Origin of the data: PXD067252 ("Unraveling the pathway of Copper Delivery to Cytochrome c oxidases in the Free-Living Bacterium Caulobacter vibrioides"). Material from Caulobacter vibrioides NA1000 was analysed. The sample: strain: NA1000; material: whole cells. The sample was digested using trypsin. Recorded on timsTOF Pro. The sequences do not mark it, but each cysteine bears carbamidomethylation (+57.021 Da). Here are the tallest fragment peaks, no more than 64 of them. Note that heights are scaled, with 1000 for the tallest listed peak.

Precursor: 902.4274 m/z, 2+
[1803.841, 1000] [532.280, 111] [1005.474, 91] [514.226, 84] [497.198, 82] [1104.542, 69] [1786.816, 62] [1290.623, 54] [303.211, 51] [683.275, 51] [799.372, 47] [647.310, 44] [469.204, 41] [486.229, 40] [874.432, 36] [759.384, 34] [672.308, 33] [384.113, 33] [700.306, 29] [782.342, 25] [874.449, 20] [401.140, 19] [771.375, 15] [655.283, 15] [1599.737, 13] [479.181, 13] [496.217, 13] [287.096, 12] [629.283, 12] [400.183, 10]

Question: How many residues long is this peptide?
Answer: The peptide is 17 residues long.

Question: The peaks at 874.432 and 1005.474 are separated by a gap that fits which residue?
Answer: With a residue mass of 131.040, methionine (M) matches the gap of 131.042.

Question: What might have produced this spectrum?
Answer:
1. GGGDNIWVMNLDGGDKR 99%

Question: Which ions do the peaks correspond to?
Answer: 303.211: y2, 532.280: y5, 647.310: y6, 874.432: y8, 1005.474: y9, 1104.542: y10, 1290.623: y11, 759.384: y13++, 287.096: b4, 401.140: b5, 514.226: b6, 700.306: b7, 799.372: b8, 384.113: b5-NH3, 496.217: b6-H2O, 497.198: b6-NH3, 683.275: b7-NH3, 782.342: b8-NH3, 486.229: a6, 672.308: a7, 771.375: a8, 1803.841: parent, 400.183: internal GDNI

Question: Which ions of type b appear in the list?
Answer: b4, b5, b6, b7 and b8.